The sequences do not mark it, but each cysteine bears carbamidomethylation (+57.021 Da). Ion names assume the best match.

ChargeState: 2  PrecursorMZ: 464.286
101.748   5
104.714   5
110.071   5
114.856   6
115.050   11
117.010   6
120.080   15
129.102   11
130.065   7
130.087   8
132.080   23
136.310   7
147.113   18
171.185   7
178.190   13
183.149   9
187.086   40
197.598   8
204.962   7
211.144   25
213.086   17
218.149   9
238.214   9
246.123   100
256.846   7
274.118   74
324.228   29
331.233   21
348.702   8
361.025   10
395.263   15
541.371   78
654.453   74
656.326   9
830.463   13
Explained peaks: y1-H2O = 129.102, y1-NH3 = 130.087, y1 = 147.113, LP-CO internal = 183.149, LP internal = 211.144, y2 = 218.149, a2 = 246.123, b2 = 274.118, LPL internal = 324.228, y3 = 331.233, PLLA internal = 395.263, y5 = 541.371, y6 = 654.453
Rank 1: SWLPLLAK
Confidence: high
Other candidates: nothing close
Calculated monoisotopic mass: 926.5589 Da; Protein: Secreted frizzled-related protein 5 (SFRP5, Q5T4F7); Protein positions: 91-98; Protein's organism: Homo sapiens; Neutral mass: 926.557 Da; Peptide ends: one end was not made by the enzyme; Order taken from the database: S1-W2, P4-L5

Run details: The sample was taken from Homo sapiens. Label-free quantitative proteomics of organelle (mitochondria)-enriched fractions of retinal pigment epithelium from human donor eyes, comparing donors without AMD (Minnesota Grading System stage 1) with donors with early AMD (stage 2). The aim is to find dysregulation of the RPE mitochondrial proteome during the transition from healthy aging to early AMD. The protease here was trypsin. What were the spectra measured on? Orbitrap Fusion Lumos.